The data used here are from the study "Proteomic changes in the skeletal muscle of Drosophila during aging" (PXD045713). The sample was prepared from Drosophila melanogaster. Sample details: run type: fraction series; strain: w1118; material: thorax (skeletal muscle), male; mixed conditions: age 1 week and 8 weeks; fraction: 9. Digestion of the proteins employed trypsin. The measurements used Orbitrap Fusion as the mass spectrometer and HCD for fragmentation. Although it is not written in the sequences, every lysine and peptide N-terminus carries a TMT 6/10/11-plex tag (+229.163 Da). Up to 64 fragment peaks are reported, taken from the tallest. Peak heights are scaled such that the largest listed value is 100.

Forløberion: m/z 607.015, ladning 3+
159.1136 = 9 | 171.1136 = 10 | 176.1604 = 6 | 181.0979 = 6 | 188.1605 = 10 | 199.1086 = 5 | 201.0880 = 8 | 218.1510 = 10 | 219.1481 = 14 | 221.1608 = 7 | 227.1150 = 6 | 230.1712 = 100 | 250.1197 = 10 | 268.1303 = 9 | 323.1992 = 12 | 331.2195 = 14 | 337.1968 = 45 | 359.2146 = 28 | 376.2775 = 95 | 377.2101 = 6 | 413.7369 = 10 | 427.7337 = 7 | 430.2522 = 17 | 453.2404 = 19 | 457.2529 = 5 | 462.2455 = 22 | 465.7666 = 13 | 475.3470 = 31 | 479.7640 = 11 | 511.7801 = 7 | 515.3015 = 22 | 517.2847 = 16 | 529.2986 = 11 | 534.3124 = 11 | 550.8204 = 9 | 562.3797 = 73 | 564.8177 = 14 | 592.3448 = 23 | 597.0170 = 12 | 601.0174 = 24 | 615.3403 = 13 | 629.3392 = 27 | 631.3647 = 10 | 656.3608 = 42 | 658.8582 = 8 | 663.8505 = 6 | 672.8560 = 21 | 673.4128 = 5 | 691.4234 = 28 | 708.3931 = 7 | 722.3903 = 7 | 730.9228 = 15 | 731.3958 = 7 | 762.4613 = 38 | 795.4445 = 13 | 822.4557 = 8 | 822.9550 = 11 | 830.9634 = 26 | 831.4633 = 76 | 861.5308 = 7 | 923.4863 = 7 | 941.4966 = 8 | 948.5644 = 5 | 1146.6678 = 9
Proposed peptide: EASRPTSVAESVK (prob. 99%)
Theoretical neutral mass: 1818.0253 Da; Intensity explained: 63%; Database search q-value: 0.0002; Protein match: Microtubule-associated protein futsch (futsch, Q9W596); Organism: Drosophila melanogaster; Precursor neutral mass: 1818.023 Da; Order not fixed by the main ion series: P5-T6
Annotated peaks:
230.1712 → tag ion
376.2775 → y_1
562.3797 → y_3
337.1968 → b_4^2+
656.3608 → b_4-NH3
762.4613 → y_5
475.3470 → y_2
691.4234 → y_4
359.2146 → b_1
629.3392 → b_10^2+
601.0174 → p-H2O^3+
672.8560 → b_11^2+
430.2522 → b_2
517.2847 → b_3
730.9228 → y_12^2+
564.8177 → b_9^2+
331.2195 → a_1
479.7640 → b_7^2+
529.2986 → b_8^2+
171.1136 → VA internal
1146.6678 → y_9
201.0880 → AE internal
941.4966 → b_7-NH3
722.3903 → b_12^2+
861.5308 → y_6
427.7337 → b_6-NH3^2+
663.8505 → b_11-H2O^2+
181.0979 → PT-H2O internal
377.2101 → b_5-NH3^2+
948.5644 → y_7
673.4128 → y_4-H2O
199.1086 → PT internal